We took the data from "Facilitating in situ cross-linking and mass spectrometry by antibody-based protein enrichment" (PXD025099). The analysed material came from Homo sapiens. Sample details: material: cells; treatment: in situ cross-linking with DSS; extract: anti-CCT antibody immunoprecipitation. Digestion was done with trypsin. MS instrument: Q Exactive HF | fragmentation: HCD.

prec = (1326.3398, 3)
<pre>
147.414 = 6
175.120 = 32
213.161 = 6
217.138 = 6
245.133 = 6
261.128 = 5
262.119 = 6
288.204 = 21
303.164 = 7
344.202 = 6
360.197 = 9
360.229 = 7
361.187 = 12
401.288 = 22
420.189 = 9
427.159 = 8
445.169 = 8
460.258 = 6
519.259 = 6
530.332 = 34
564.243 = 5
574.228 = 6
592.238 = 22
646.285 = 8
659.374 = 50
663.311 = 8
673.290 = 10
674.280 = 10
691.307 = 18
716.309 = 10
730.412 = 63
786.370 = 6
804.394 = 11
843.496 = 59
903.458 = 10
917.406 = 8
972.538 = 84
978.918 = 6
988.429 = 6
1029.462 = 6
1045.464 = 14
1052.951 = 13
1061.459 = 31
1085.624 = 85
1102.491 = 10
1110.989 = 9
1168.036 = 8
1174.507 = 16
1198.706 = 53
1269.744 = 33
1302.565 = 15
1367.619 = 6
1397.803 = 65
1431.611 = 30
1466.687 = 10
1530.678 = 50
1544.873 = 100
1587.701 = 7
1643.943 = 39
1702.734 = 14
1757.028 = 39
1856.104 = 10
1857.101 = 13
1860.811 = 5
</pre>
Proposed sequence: MIVM(ox)ASHMQEQEVGDGTNFVLVFAGALLELAEELLR
Probability: 0.65
Other possibilities: M(ox)IVMASHMQEQEVGDGTNFVLVFAGALLELAEELLR, probability 0.25; MIVMASHM(ox)QEQEVGDGTNFVLVFAGALLELAEELLR, probability 0.10
Too few site-determining ions to place the modification firmly.
Taxon: Homo sapiens
Observed mass: 3975.998 Da
Explained peaks for the leading candidate:
<pre>
147.414 = 6 (?)
175.120 = 32 (y1)
213.161 = 6 (internal-IV)
217.138 = 6 (a2)
245.133 = 6 (b2)
261.128 = 5 (?)
262.119 = 6 (internal-NF)
288.204 = 21 (y2)
303.164 = 7 (?)
344.202 = 6 (b3)
360.197 = 9 (internal-IVM(ox))
360.229 = 7 (internal-FVL)
361.187 = 12 (internal-NFV)
401.288 = 22 (y3)
420.189 = 9 (internal-GTNF)
427.159 = 8 (?)
445.169 = 8 (?)
460.258 = 6 (?)
519.259 = 6 (?)
530.332 = 34 (y4)
564.243 = 5 (?)
574.228 = 6 (?)
592.238 = 22 (?)
646.285 = 8 (?)
659.374 = 50 (y5)
663.311 = 8 (?)
673.290 = 10 (?)
674.280 = 10 (?)
691.307 = 18 (?)
716.309 = 10 (b12 2+)
730.412 = 63 (y6)
786.370 = 6 (b7)
804.394 = 11 (?)
843.496 = 59 (y7)
903.458 = 10 (?)
917.406 = 8 (b8)
972.538 = 84 (y8)
978.918 = 6 (b18-H2O 2+)
988.429 = 6 (?)
1029.462 = 6 (?)
1045.464 = 14 (b9)
1052.951 = 13 (b19-NH3 2+)
1061.459 = 31 (b19 2+)
1085.624 = 85 (y9)
1102.491 = 10 (?)
1110.989 = 9 (b20 2+)
1168.036 = 8 (?)
1174.507 = 16 (b10)
1198.706 = 53 (y10)
1269.744 = 33 (y11)
1302.565 = 15 (b11)
1367.619 = 6 (b12-CH4SO)
1397.803 = 65 (y13)
1431.611 = 30 (b12)
1466.687 = 10 (b13-CH4SO)
1530.678 = 50 (b13)
1544.873 = 100 (y14)
1587.701 = 7 (b14)
1643.943 = 39 (y15)
1702.734 = 14 (b15)
1757.028 = 39 (y16)
1856.104 = 10 (y17)
1857.101 = 13 (y17 isotope)
1860.811 = 5 (b17)
</pre>